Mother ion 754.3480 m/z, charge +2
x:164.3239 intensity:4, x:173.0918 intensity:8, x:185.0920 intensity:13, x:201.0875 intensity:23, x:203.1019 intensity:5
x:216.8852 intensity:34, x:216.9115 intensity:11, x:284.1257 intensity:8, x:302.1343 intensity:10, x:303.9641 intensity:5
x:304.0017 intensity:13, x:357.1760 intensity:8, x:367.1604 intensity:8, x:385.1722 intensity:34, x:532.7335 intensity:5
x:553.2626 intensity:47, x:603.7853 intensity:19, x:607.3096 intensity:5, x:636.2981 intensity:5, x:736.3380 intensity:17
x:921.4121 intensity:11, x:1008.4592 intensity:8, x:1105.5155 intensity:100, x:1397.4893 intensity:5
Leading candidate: AETTPSGQEGTSSAGK
How sure: 0.90
Modified residues: none
Monoisotopic mass: 1506.6798 Da
Error: +1.1 ppm
Matched intensity: 73%
Taxon: Bos taurus
Measured neutral mass: 1506.681 Da
Order taken from the database: A1-E2, S6-Q8, G10-K16
Labelled peaks: a2 at 173.0918; internal-PS at 185.0920; b2 at 201.0875; internal-TT at 203.1019; b3-H2O at 284.1257; b3 at 302.1343; b4-H2O at 385.1722; y12(2+) at 553.2626; y13(2+) at 603.7853; y7 at 607.3096; y8 at 736.3380; y11 at 1008.4592; y12 at 1105.5155

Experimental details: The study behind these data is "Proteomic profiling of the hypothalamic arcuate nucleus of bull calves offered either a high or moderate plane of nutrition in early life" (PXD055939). Organism: Bos taurus. Experimental condition: material: hypothalamic arcuate nucleus. Digestion enzyme: trypsin. Spectra from Q Exactive HF, fragmentation method HCD.